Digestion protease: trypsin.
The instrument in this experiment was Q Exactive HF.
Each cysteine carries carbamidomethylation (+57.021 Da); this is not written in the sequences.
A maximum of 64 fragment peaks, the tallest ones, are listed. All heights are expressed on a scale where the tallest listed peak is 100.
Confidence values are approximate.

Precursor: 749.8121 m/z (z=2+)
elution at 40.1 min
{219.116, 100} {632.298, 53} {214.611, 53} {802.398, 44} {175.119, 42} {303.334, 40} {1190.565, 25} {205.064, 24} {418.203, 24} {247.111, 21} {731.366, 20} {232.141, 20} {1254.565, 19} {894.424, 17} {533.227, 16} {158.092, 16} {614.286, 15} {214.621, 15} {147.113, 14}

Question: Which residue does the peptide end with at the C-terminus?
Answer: R, that is, arginine.

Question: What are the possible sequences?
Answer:
1) M[Oxidation]GTDEM[Oxidation]AVVDGEGR (prob. 99%)

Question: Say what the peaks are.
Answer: 158.092 (y1-NH3) | 175.119 (y1) | 205.064 (b2) | 232.141 (y2) | 418.203 (y4) | 533.227 (y5) | 614.286 (y6-H2O) | 632.298 (y6) | 731.366 (y7) | 802.398 (y8)

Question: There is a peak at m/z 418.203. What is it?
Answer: m/z 418.203: y4, the last 4 residues (GEGR), charge 1+.

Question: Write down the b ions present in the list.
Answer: b2.

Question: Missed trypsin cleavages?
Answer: No site was missed.